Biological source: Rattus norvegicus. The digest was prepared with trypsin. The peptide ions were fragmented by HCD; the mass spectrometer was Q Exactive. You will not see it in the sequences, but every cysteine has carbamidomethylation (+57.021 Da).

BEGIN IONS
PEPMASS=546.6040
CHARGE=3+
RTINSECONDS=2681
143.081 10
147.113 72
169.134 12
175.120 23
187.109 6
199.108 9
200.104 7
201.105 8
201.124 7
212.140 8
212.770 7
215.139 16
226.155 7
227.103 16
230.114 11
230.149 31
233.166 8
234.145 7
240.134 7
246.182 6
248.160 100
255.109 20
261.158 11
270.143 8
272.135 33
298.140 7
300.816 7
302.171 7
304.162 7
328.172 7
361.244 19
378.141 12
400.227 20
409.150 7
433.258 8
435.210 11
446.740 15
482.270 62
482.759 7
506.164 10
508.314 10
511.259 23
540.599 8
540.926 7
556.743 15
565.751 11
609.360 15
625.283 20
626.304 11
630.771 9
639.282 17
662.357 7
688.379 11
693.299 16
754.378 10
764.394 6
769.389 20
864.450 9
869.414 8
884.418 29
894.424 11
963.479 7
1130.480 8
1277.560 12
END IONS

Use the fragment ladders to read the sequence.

Precursor m/z 546.6040, charge 3+, neutral mass 1636.790 Da.

y-ion series, C-terminus onward, starting at 19.018 (water plus a proton):
y1 147.113: +128.095 = K
y2 248.160: +101.047 = T
y3 361.244: +113.084 = L/I
y4 508.314: +147.070 = F
y5 609.360: +101.046 = T
y6 769.389: +160.029 = C(+57.02)
y7 884.418: +115.029 = D
From the final y ion to the full peptide (MH+): 753.38 = an open gap

b ions read from the N-terminal end; the starting point is a proton (1.007):
b2 272.135: +271.128 = a gap that could be D + R
b3 400.227: +128.092 = K
b? 754.378: +354.151 = an open gap
b? 869.414: +115.036 = D
b? 1130.480: +261.066 = a gap that could be C(+57.02) + T, or M(+15.99) + N
b? 1277.560: +147.080 = F
From the last b ion up to MH+ less water: 342.23 = an open gap

Result: <gap 271.128>K<gap 354.151>DCTFLTK, incomplete where a mass is shown. Each L may be isoleucine.

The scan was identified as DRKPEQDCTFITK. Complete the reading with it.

271.128 = DR (calculated 271.128)
354.151 = PEQ (calculated 354.154)
The peptide's calculated mass is 1636.788 Da.

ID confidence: very high, 99%
Labelled peaks: 147.113 -> y1, 199.108 -> PE-28 internal, 215.139 -> IT internal, 226.155 -> KP internal, 227.103 -> PE internal, 230.149 -> y2-18, 233.166 -> FI-28 internal, 248.160 -> y2, 255.109 -> b2-17, 261.158 -> FI internal, 272.135 -> b2, 361.244 -> y3, 400.227 -> b3, 409.150 -> CTF internal, 435.210 -> b7^2+, 508.314 -> y4, 540.599 -> p-18^3+, 540.926 -> p-17^3+, 556.743 -> b9-18^2+, 565.751 -> b9^2+, 609.360 -> y5, 630.771 -> b10-17^2+, 639.282 -> b10^2+, 754.378 -> b6, 769.389 -> y6, 869.414 -> b7, 884.418 -> y7, 1130.480 -> b9, 1277.560 -> b10